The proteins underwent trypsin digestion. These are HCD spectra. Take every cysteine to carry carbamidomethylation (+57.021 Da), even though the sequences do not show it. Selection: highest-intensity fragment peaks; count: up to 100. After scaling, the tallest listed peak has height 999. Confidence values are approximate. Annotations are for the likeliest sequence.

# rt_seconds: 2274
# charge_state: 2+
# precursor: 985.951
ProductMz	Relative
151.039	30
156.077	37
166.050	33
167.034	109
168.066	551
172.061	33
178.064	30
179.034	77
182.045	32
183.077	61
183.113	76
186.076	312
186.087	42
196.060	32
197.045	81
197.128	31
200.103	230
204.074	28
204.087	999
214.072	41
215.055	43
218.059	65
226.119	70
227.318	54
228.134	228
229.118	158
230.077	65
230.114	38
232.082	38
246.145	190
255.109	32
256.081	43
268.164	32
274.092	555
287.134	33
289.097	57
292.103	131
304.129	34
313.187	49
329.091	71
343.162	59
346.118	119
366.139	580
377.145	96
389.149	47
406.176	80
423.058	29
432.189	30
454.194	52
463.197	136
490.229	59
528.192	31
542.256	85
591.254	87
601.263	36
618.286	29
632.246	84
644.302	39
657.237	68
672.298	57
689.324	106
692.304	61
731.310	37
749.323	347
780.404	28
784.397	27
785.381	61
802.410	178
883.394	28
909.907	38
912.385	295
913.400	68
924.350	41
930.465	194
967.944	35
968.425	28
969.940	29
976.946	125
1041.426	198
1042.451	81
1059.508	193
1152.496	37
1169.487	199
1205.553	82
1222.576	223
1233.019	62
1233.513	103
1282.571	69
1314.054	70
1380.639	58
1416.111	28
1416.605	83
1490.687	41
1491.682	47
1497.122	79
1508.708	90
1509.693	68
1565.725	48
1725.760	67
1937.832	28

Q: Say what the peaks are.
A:
- y2, 246.145
- y3, 406.176
- y4, 463.197
- y5, 591.254
- y6, 692.304
- y7, 749.323
- y8, 912.385
- y9, 1041.426
- y10, 1169.487
- y11, 1282.571
- b2, 200.103
- b3, 313.187
- b5, 542.256
- b6, 689.324
- b7, 802.410
- b8, 930.465
- b9, 1059.508
- b10, 1222.576
- b12, 1380.639
- b13, 1508.708
- b14, 1565.725
- b15, 1725.760
- y2-H2O, 228.134
- y2-NH3, 229.118
- y3-NH3, 389.149
- y7-H2O, 731.310
- b2-NH3, 183.077
- b6-NH3, 672.298
- b7-H2O, 784.397
- b7-NH3, 785.381
- b10-NH3, 1205.553
- b13-H2O, 1490.687
- b13-NH3, 1491.682
- p-H2O^2, 976.946
- internal-GTQ, 287.134
- internal-LND, 343.162
- internal-QGC, 346.118
- internal-NDF, 377.145
- internal-LNDF, 490.229

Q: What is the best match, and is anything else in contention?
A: AQLNDFLQEYGTQGCQV (prob. 0.99)

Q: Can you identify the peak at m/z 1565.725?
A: You are looking at b14 at m/z 1565.725, which corresponds to the first 14 residues (AQLNDFLQEYGTQG), charge 1+.

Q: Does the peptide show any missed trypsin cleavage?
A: No.

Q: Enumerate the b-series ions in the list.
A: b2, b3, b5, b6, b7, b8, b9, b10, b12, b13, b14 and b15.